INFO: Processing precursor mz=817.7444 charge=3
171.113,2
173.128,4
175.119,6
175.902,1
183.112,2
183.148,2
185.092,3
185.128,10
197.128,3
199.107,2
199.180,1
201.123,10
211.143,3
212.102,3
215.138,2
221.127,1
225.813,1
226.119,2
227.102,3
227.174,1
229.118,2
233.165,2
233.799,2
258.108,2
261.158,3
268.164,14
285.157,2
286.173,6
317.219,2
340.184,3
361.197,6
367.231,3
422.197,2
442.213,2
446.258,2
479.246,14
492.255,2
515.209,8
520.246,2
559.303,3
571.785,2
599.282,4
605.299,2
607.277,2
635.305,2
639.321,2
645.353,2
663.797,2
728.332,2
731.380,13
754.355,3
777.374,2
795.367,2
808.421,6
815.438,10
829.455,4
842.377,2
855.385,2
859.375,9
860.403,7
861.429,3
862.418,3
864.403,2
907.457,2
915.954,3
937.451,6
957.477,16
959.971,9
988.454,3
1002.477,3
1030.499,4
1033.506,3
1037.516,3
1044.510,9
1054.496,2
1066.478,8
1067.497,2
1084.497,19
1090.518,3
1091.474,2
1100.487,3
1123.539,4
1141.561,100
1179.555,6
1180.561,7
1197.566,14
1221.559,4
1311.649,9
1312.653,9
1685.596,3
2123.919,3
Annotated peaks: 1141.56 (y9); 1084.50 (b12); 957.48 (y7); 1197.57 (b13); 479.25 (y7^2); 731.38 (y5); 859.38 (b9); 1044.51 (y8); 515.21 (internal PNSTD); 1066.48 (b12-H2O); 1180.56 (b13-NH3); 1179.56 (b13-H2O); 361.20 (y2); 175.12 (y1); 1123.54 (y9-H2O); 227.10 (internal PE); 212.10 (internal PN); 185.09 (internal SP); 340.18 (internal PEL); 211.14 (internal IP); 199.11 (internal PE-CO); 183.15 (internal IP-CO); 258.11 (internal QE); 226.12 (internal PAG); 422.20 (y6-NH3^2); 171.11 (internal GL); 227.17 (internal LI); 199.18 (internal LI-CO)
Proposed peptide: VGTSPNSTDPAGLIPSPELQEWR
Assignment confidence: fairly confident, 85%
Could also be: none of these, doubtful, 15%
Mass error: +1.5 ppm
Matched intensity: 54%
Bond coverage: 9 of 22
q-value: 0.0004
Protein match: Glutathione synthetase (MEDL_14301, A0A8S3QSP1)
Observed mass: 2450.211 Da
Probably co-isolated: AITVFSPDGHLFQVEYAQEAVK, charge 3, m/z 817.09; its peaks: 185.13 (b2); 317.22 (y3); 446.26 (y4); 645.35 (y6); 808.42 (y7); 1311.65 (y11)

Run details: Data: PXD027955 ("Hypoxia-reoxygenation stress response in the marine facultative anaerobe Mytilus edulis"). This one is from Mytilus edulis. Recorded for this sample: material: digestive gland mitochondria; extract: phosphoprotein enrichment; treatment: normoxic control. Protein cleavage by trypsin. What were the spectra measured on? Q Exactive.